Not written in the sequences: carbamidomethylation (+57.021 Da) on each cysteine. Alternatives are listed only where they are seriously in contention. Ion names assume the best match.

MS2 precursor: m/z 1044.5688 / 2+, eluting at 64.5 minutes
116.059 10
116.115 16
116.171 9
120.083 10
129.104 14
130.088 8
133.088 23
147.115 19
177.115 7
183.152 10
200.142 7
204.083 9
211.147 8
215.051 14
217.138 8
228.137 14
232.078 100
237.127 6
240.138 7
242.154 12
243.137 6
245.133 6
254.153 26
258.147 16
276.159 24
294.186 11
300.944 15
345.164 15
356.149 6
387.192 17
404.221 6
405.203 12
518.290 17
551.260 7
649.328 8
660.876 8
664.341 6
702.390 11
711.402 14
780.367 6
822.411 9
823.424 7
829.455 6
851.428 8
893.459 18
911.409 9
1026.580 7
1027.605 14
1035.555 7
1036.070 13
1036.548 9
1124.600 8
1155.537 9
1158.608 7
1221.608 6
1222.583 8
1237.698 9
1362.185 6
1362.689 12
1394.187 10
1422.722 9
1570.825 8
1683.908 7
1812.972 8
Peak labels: 147.115: y1 +K | 276.159: y2 +E | 405.203: y3 +E | 518.290: y4 +L | 649.328: y5 +M | 851.428: y7 +TT | 228.137: b3 +VGA | 1124.600: b11 | 1237.698: b12 +I | 1570.825: b15 +TTM | 1683.908: b16 +L | 1812.972: b17 +E | 130.088: y1-NH3 | 258.147: y2-H2O | 387.192: y3-H2O | 660.876: b13-H2O^2 | 711.402: b14-H2O^2 | 129.104: a2 | 200.142: a3 | 1035.555: p-H2O^2 | 242.154: int(GAL)
Ranking:
* VGALANVVRDEITTMLEEK, probable
Elemental formula: C89H154N24O31S
Precursor error: +14.3 ppm
Matched intensity: 32%
Measured neutral mass: 2087.123 Da
Residues whose order the peaks leave open: V1-A3, L4-E11
Probably co-isolated: ACIPEESIHSMPFPITVNDVASAIM(ox)AADK [z=3] - 232.078: b2 | 345.164: b3 | 404.221: y4 | 664.341: y6 | 822.411: y8

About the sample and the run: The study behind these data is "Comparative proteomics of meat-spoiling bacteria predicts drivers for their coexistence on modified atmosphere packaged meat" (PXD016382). Experimental condition: material: bacterial cells; medium: meat simulation medium; time: exponential growth phase. Enzyme: trypsin. Acquisition: HCD on Q Exactive HF-X.